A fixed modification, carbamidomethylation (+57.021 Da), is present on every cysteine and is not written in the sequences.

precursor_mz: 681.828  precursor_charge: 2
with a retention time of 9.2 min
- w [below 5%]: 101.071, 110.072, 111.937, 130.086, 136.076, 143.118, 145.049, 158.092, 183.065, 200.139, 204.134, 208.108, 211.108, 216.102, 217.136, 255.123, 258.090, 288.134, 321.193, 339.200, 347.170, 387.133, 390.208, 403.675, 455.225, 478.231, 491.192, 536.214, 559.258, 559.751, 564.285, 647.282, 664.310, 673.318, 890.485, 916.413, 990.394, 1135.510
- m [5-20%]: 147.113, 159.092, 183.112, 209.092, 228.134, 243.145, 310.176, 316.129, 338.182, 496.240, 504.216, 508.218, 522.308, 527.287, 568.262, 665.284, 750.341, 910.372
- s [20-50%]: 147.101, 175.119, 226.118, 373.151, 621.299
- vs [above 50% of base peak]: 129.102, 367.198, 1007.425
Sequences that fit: {"LNKPCEGPEYR": 0.99}
Formula: C58H91N17O19S; Theoretical neutral mass: 1361.6398 Da; Bonds covered: 7 of 10; From protein: PAS domain-containing protein (CHLRE_08g362100v5, A0A2K3DGM5); Neutral mass: 1361.641 Da; Residues whose order the peaks leave open: L1-N2, G7-E9
Matched peaks: {"1007.425": "y8", "175.119": "y1", "621.299": "y5", "338.182": "y2", "568.262": "y9++", "504.216": "y8++", "228.134": "b2", "910.372": "y7", "750.341": "y6", "339.200": "b3-NH3", "211.108": "b2-NH3", "136.076": "Y immonium", "990.394": "y8-NH3", "673.318": "prec-NH3++", "1135.510": "y9", "387.133": "int PCE", "559.258": "y9-H2O++", "158.092": "y1-NH3", "559.751": "y9-NH3++", "200.139": "a2"}

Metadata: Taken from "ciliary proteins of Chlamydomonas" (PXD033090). The biological source of the sample is Chlamydomonas reinhardtii. The digestion used trypsin. Fragmentation by HCD; spectra measured on Q Exactive HF.